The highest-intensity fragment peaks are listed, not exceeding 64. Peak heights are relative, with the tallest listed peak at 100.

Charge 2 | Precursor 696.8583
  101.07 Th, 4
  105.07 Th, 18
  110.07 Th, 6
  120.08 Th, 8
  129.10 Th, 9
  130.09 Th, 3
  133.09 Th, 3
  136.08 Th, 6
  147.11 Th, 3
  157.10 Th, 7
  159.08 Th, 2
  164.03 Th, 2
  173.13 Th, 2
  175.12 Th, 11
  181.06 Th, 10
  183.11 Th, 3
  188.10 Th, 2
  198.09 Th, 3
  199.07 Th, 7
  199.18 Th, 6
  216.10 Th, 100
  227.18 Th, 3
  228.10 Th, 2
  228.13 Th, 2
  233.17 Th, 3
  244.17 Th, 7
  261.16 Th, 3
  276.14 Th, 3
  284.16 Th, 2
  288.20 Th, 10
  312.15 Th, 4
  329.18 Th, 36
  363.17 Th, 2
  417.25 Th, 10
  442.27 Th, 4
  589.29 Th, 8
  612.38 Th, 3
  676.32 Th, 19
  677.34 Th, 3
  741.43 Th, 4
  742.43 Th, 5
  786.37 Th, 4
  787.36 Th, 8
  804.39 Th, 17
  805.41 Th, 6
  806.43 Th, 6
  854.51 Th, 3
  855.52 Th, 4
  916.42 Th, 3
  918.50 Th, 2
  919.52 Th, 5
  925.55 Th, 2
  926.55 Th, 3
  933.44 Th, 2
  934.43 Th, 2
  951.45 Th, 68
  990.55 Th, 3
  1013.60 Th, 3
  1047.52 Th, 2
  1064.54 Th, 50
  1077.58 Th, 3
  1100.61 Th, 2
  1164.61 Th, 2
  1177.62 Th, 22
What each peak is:
m/z 175.12: y1
m/z 288.20: y2
m/z 417.25: y3
m/z 589.29: y5
m/z 676.32: y6
m/z 804.39: y7
m/z 951.45: y8
m/z 1064.54: y9
m/z 1177.62: y10
m/z 216.10: b2
m/z 329.18: b3
m/z 442.27: b4
m/z 786.37: y7-H2O
m/z 787.36: y7-NH3
m/z 933.44: y8-H2O
m/z 934.43: y8-NH3
m/z 1047.52: y9-NH3
m/z 198.09: b2-H2O
m/z 199.07: b2-NH3
m/z 312.15: b3-NH3
m/z 188.10: a2
m/z 199.18: II-CO internal
m/z 227.18: II internal
m/z 276.14: FQ internal
m/z 363.17: FQS internal
m/z 101.07: imm. Q
m/z 120.08: imm. F
Top candidate: SQIIFQSGDELR - firm, 99%
Chemical formula: C60H97N17O21
Explained intensity: 73%
Observed mass: 1391.702 Da
Order not fixed by the main ion series: S1-Q2, G8-D9

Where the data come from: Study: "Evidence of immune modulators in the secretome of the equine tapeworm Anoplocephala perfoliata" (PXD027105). enzyme=trypsin. Acquisition was done on Q Exactive HF.